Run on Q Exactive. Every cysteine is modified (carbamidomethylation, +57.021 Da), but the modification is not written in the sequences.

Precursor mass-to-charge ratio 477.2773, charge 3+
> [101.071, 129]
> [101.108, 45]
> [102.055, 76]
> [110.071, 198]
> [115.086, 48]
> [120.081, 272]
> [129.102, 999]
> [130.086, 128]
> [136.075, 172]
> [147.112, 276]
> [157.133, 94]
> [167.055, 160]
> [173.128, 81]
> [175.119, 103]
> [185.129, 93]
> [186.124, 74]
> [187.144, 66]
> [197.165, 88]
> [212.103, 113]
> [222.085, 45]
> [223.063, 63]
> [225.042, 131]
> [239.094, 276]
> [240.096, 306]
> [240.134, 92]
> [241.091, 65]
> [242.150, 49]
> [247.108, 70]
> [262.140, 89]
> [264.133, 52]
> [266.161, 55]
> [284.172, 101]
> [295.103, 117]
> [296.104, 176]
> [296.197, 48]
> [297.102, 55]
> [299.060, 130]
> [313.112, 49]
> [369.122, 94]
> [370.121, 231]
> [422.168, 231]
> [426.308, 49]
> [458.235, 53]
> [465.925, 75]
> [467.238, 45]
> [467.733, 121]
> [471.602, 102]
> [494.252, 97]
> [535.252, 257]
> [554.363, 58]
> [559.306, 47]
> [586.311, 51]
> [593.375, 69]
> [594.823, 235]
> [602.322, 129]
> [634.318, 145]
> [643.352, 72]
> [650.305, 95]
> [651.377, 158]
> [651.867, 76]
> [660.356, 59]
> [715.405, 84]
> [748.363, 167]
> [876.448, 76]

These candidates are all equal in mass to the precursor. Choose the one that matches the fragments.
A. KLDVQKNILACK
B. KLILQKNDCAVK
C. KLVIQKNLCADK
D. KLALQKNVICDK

It is D, KLALQKNVICDK.

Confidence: 99%
Fragment matches:
- 101.071: Imm-Q
- 101.108: a1
- 129.102: y1-H2O
- 130.086: y1-NH3
- 147.112: y1
- 262.140: y2
- 296.197: b3-NH3
- 422.168: y3
- 426.308: b4
- 471.602: prec-NH3^3
- 494.252: y8-NH3^2
- 535.252: y4
- 554.363: b5
- 559.306: y9^2
- 586.311: y10-NH3^2
- 594.823: y10^2
- 634.318: y5
- 651.377: y11^2
- 651.867: y11^2 13C
- 715.405: prec^2
- 748.363: y6
- 876.448: y7